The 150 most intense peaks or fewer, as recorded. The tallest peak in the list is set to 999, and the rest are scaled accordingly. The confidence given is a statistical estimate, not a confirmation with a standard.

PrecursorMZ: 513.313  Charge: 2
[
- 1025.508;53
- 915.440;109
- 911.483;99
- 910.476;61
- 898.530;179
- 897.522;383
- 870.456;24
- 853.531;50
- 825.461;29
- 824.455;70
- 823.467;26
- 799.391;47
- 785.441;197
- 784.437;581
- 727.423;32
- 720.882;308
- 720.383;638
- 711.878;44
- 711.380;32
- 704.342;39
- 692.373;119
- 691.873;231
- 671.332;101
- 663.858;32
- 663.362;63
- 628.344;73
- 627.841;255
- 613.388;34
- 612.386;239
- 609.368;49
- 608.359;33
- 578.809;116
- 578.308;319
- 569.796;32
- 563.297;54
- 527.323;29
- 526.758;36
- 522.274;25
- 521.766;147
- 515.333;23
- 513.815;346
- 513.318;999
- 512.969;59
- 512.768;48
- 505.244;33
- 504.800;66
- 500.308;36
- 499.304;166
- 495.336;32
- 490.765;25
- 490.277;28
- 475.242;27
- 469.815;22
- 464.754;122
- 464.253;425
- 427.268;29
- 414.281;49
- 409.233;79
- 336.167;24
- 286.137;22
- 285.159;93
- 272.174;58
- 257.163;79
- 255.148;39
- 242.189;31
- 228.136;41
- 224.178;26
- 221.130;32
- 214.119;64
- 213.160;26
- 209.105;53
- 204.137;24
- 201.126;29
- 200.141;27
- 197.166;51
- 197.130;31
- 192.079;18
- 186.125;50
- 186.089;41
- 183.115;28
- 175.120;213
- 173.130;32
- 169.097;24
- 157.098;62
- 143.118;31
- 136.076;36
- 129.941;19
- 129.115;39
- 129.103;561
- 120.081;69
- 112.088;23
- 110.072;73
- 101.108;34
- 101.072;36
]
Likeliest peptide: KLGDIGGIPR, probability 99%
Mods: none | Theoretical neutral mass: 1024.6029 Da | From protein: Hydroxylamine reductase (hcp, A0A4P6I3Q1) | Neutral mass: 1024.611 Da | Order not fixed by the main ion series: G6-I8
Assignments:
ion	m/z
y(1)	175.120
y(2)	272.174
y(5)	499.304
y(6)	612.386
y(7)	727.423
y(8)	784.437
y(9)	897.522
b(2)	242.189
b(5)	527.323
y(2)-NH3	255.148
b(2)-H2O	224.178
a(1)	101.108
p-NH3++	504.800
int IGG	228.136
imm. R-NH3	112.088
imm. R	129.115
y(5) isotope	500.308
y(6) isotope	613.388
y(8) isotope	785.441
y(9) isotope	898.530

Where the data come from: Recorded for this sample: material: cells; genotype: wild type; treatment: electron donor: ethanol; dose: 20 mM; medium: sulfate basal medium with cobalt and vitamin B12; time: mid-exponential phase. Enzymatic digestion was performed using trypsin. Instrument used: Orbitrap Exploris 480. Fragmentation used: HCD.